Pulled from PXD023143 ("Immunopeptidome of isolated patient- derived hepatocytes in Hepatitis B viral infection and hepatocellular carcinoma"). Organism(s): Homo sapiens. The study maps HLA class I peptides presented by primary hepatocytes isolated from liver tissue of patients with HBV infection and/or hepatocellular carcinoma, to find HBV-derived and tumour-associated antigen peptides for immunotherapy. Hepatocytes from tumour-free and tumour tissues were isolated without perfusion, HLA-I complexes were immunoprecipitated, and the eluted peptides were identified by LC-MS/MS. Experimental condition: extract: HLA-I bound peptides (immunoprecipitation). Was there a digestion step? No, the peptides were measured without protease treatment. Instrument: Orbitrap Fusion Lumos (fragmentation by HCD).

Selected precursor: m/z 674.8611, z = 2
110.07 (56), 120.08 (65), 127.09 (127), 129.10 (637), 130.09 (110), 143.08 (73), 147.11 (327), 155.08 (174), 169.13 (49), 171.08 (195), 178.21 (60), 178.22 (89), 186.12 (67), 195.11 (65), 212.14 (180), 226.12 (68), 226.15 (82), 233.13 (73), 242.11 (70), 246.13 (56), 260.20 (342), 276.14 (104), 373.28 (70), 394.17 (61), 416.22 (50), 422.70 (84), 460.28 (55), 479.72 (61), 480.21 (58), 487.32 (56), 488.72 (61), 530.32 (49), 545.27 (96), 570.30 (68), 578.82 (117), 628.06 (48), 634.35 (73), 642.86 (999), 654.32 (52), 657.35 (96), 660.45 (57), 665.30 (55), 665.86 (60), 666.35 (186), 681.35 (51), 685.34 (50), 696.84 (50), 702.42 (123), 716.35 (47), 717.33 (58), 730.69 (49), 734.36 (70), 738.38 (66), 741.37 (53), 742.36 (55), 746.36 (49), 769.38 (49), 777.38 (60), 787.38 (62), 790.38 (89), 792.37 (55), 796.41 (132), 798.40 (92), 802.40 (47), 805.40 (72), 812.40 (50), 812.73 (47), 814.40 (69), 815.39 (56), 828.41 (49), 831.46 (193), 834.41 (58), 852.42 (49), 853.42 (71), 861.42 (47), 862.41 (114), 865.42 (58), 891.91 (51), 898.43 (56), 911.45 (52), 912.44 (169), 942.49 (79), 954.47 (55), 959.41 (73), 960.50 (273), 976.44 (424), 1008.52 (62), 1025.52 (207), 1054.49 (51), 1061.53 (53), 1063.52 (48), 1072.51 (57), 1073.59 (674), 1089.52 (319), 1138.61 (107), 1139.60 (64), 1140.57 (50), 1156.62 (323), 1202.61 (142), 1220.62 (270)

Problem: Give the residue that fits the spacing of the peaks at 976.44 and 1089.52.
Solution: The spacing of 113.08 matches leucine or isoleucine (L/I), whose residue mass is 113.08.

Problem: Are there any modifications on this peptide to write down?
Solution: Yes, the following: oxidation on M2.

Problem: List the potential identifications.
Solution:
  KM[Oxidation]LEENTNILK	0.99

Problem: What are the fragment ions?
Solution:
129.10 y1-H2O
130.09 y1-NH3
147.11 y1
212.14 b2-CH4SO
260.20 y2
276.14 b2
373.28 y3
422.70 b7-H2O^2
479.72 b8-H2O^2
480.21 b8-NH3^2
487.32 y4
488.72 b8^2
545.27 b9^2
642.86 precursor-CH4SO^2
665.86 precursor-H2O^2
666.35 precursor-NH3^2
702.42 y6
798.40 b7-CH4SO
831.46 y7
862.41 b7
912.44 b8-CH4SO
942.49 y8-H2O
959.41 b8-NH3
960.50 y8
976.44 b8
1025.52 b9-CH4SO
1061.53 a9
1072.51 b9-NH3
1073.59 y9
1089.52 b9
1138.61 b10-CH4SO
1156.62 y10-CH4SO
1202.61 b10
1220.62 y10

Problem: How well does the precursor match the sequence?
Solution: Theoretical m/z 674.8607; mass error +0.6 ppm.

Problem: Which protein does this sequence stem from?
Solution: Tropomodulin-3 (TMOD3, Q9NYL9), residues 307 to 317.

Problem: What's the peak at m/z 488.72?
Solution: The identity of the m/z 488.72 peak is b8^2: the first 8 residues (KMLEENTN), charge 2+.